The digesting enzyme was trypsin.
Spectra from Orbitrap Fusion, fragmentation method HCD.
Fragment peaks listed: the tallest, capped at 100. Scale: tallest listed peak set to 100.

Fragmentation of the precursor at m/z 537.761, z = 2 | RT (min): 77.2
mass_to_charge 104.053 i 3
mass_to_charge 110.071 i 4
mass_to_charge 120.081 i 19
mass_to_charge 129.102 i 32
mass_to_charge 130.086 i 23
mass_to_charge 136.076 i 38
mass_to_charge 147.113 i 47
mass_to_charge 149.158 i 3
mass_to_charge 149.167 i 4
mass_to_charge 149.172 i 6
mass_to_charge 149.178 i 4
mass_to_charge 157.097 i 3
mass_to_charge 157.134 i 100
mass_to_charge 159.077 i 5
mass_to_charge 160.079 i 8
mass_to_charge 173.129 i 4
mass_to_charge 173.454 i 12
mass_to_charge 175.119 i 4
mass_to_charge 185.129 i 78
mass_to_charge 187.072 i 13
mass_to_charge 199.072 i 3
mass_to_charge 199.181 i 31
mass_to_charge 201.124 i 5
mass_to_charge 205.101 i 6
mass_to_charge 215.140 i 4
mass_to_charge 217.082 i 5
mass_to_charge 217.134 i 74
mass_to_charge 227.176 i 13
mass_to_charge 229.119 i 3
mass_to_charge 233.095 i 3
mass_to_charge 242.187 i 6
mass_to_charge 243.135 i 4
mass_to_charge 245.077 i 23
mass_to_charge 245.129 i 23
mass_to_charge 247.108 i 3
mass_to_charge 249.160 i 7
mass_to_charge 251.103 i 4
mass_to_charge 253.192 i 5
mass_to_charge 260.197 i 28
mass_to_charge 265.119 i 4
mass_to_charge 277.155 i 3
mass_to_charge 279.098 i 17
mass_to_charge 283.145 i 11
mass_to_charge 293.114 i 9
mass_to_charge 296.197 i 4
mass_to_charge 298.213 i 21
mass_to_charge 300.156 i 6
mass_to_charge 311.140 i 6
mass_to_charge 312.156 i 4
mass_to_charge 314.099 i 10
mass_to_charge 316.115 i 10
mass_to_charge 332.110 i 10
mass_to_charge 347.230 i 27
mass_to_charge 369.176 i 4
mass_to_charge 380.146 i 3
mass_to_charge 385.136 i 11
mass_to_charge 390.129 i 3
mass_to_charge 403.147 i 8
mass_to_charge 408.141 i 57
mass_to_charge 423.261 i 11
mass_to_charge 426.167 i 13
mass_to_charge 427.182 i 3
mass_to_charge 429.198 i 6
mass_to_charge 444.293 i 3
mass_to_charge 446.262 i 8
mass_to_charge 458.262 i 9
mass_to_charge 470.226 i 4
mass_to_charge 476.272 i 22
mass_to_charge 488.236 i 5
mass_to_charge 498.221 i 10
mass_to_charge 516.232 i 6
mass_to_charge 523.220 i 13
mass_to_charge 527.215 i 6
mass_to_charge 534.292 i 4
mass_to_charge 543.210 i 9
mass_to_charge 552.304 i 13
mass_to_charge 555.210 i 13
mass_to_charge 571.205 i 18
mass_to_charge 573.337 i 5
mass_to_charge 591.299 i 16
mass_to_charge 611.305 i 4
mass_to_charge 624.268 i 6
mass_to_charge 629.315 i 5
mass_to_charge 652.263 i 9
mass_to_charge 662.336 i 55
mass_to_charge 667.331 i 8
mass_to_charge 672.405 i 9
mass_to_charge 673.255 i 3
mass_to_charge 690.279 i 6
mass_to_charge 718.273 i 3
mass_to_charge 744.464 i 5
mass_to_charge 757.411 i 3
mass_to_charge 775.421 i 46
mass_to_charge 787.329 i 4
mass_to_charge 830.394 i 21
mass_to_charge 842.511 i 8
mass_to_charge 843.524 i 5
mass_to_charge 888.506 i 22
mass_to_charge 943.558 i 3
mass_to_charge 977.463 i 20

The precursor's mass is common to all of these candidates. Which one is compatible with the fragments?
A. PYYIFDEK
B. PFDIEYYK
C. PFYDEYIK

Choose C, PFYDEYIK.

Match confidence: 0.99
Fragment matches: Imm-F (120.081); y1-18 (129.102); y1-17 (130.086); Imm-Y (136.076); y1 (147.113); a2 (217.134); y2-18 (242.187); b2 (245.129); y2 (260.197); int YDE-18 (390.129); int YDE (408.141); y3 (423.261); int FYD (426.167); b4 (523.220); y4-18 (534.292); y4 (552.304); int FYDE (555.210); int YDEY (571.205); a5 (624.268); b5 (652.263); y5 (667.331); y6 (830.394); y7 (977.463)